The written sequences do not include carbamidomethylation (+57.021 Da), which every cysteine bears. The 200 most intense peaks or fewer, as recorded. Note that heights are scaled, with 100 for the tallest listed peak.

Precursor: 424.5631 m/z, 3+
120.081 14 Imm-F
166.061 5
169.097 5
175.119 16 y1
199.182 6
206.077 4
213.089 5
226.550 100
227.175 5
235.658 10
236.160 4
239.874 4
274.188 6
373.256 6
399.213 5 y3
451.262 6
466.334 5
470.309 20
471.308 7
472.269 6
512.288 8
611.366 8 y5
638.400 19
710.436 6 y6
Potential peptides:
#1 TTDPFVVLSHR (very strong, 99%)
Precursor error: +0.4 ppm; Backbone bonds with an ion: 4 of 10; Order not fixed by the main ion series: T1-F5, V7-L8, S9-H10

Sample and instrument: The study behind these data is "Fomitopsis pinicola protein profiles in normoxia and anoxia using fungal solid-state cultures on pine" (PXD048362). The sample analysed here came from Fomitopsis pinicola. The protein sample was treated with trypsin for digestion. Spectrometer: Orbitrap Exploris 480.